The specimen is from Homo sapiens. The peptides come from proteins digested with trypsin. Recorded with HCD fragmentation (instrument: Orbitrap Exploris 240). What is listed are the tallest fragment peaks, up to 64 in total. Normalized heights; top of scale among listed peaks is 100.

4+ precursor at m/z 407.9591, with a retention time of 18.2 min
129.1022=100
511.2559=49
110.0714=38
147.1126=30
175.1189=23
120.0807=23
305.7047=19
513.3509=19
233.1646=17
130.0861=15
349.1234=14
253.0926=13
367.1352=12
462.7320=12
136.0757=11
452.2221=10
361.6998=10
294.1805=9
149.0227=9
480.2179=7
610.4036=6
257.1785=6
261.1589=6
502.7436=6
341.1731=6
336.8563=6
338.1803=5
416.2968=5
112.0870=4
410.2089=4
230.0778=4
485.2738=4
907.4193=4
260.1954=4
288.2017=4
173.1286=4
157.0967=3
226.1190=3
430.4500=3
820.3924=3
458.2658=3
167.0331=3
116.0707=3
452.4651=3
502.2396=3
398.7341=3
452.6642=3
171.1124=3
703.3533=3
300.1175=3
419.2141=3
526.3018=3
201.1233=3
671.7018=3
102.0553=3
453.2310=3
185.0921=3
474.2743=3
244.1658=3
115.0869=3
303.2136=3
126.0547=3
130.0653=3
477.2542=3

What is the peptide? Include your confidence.
HDNIKPSDEVYRR [0.99]

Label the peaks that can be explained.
{"175.1189": "y1", "361.6998": "y5(2+)", "419.2141": "y6(2+)", "462.7320": "y7(2+)", "511.2559": "y8(2+)", "341.1731": "y8(3+)", "253.0926": "b2", "367.1352": "b3", "480.2179": "b4", "907.4193": "b8", "477.2542": "y3-NH3", "820.3924": "y6-NH3", "410.2089": "y6-H2O(2+)", "502.7436": "y8-NH3(2+)", "349.1234": "b3-H2O", "452.2221": "a4", "300.1175": "PSD internal", "102.0553": "Imm-E", "110.0714": "Imm-H", "112.0870": "Imm-R-NH3", "136.0757": "Imm-Y"}

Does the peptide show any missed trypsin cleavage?
1 (after R12).

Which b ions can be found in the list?
b2, b3, b4 and b8.

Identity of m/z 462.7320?
The identity of the m/z 462.7320 peak is y7(2+): the last 7 residues (SDEVYRR), charge 2+.

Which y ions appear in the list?
y1, y5, y6, y7 and y8.